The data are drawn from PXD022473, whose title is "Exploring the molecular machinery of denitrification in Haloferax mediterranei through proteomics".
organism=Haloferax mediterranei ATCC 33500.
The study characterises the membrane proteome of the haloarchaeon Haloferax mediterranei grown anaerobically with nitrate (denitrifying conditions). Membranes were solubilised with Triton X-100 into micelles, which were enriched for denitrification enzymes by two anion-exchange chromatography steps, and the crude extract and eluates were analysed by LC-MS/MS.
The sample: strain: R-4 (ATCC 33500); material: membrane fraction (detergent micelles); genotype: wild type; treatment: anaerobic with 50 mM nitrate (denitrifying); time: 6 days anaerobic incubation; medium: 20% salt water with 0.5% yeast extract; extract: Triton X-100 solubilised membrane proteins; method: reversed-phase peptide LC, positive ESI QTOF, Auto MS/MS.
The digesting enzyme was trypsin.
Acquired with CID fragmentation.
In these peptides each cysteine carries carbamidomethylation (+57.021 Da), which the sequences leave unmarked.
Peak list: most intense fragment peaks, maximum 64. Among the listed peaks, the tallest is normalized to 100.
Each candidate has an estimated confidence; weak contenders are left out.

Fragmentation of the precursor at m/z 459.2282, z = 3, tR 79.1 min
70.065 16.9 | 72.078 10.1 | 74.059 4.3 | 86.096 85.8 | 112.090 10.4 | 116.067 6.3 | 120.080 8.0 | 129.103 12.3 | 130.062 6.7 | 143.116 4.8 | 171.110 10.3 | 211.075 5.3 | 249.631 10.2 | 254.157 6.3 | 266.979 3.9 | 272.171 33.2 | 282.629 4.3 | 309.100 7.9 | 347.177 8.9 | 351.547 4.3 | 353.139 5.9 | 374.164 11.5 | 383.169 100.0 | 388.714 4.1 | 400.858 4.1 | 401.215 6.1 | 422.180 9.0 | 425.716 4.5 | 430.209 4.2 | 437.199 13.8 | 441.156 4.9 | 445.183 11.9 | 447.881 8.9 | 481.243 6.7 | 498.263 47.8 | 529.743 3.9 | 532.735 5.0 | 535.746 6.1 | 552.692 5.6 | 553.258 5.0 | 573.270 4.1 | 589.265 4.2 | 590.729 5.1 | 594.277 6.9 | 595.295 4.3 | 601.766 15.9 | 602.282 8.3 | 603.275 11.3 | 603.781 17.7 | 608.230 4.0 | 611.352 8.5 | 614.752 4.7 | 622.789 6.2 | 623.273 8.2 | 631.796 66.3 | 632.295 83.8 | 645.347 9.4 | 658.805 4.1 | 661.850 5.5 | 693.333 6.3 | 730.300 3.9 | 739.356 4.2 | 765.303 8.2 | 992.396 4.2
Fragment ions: 70.065: imm(P); 72.078: imm(V); 86.096: imm(L/I); 143.116: a2; 171.110: b2; 272.171: y2; 401.215: y3; 481.243: y4-NH3; 498.263: y4; 594.277: y10-H2O^2+; 603.275: y10^2+; 611.352: y5; 622.789: y11-H2O^2+; 623.273: y11-NH3^2+; 631.796: y11^2+; 632.295: y11^2+ 13C
Putative peptide: LGGVVWDLPEPR and a calcium ion in place of two protons (+37.947 Da), position not fixed by the fragments
How sure: 90%